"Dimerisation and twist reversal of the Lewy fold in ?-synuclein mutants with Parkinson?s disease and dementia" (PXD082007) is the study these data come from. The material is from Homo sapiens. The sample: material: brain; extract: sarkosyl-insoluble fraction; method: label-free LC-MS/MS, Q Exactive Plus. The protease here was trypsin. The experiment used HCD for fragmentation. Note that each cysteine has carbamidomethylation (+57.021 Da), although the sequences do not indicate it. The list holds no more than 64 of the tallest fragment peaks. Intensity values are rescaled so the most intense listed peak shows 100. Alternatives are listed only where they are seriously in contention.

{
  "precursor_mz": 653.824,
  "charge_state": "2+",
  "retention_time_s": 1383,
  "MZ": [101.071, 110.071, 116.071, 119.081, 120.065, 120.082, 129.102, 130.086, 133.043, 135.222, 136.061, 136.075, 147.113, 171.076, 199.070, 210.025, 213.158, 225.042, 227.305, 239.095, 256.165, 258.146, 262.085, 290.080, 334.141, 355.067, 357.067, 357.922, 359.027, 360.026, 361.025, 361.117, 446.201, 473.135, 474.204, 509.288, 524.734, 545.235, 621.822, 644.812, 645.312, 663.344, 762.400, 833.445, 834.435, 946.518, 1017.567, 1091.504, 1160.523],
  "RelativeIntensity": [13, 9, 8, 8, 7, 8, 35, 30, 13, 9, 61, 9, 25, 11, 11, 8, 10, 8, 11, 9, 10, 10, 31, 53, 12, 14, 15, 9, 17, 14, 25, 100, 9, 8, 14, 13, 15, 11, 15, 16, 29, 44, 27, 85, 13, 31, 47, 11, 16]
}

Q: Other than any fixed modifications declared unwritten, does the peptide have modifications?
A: Negative.

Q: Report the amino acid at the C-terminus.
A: K = lysine.

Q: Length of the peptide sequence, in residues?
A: 12 residues long.

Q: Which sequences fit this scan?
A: CEALAVGRSSEK, confident, 99%

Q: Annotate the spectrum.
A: 147.11 y1 +K, 663.34 y6, 762.40 y7 +V, 833.45 y8 +A, 946.52 y9 +L, 1017.57 y10 +A, 509.29 y10++, 290.08 b2 +CE, 361.12 b3 +A, 474.20 b4 +L, 545.24 b5 +A, 1160.52 b11, 129.10 y1-H2O, 130.09 y1-NH3, 258.15 y2-H2O, 133.04 a1, 262.09 a2, 644.81 p-H2O++, 645.31 p-NH3++, 256.17 int(ALA)